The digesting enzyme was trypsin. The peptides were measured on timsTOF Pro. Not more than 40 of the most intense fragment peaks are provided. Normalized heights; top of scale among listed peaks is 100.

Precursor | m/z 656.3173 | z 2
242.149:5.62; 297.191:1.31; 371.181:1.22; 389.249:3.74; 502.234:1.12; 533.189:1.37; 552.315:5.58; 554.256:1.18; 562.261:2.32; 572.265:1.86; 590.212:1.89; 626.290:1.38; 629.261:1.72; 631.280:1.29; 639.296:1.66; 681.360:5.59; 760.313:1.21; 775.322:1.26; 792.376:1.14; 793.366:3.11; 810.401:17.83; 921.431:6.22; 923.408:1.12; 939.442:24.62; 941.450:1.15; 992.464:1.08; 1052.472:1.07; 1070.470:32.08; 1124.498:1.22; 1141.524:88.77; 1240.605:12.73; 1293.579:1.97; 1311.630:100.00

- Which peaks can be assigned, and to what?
  - 389.249: y3
- 552.315: y4
- 681.360: y5
- 810.401: y6
- 939.442: y7
- 1070.470: y8
- 1141.524: y9
- 1240.605: y10
- 242.149: b3
- 502.234: b5
- 631.280: b6
- 760.313: b7
- 792.376: y6-H2O
- 793.366: y6-NH3
- 921.431: y7-H2O
- 1052.472: y8-H2O
- 1124.498: y9-NH3
- 562.261: y9-H2O(2+)
- 1311.630: parent

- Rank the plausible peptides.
  AVAMEEEYNKK - 99%

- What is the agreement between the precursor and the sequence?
  Referenced to the computed m/z of 656.3161, the error is +1.8 ppm.

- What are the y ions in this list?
  y3, y4, y5, y6, y7, y8, y9 and y10.

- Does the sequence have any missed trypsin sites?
  1: after K10.